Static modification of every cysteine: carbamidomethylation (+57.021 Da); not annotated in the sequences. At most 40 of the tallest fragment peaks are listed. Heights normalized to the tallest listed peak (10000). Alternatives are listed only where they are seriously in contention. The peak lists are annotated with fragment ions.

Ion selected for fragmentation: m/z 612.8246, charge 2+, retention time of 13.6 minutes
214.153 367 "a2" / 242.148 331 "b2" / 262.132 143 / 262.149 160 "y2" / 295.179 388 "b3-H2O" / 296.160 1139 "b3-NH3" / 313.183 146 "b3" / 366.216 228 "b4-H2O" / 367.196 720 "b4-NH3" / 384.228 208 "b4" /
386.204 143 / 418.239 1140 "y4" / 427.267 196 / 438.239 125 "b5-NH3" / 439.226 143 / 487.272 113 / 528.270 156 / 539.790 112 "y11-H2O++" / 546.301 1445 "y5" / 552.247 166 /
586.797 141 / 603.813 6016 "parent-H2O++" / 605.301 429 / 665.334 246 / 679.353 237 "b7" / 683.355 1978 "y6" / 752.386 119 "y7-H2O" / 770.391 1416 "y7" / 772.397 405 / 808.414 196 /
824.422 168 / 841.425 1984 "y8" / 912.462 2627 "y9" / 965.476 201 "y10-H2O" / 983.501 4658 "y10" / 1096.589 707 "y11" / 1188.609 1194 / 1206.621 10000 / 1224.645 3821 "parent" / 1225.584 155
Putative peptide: QIAAASHQGVSR - very strong
Modified residues: none | Elemental formula: C50H85N19O17 | Taxon: Caulobacter vibrioides | Residues whose order the peaks leave open: G9-V10, S11-R12

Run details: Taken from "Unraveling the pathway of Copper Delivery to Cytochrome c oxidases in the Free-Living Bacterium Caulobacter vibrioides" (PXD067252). This one is from Caulobacter vibrioides NA1000. Sample details: strain: NA1000; material: whole cells. The proteins were cleaved with trypsin. The mass spectrometer was timsTOF Pro.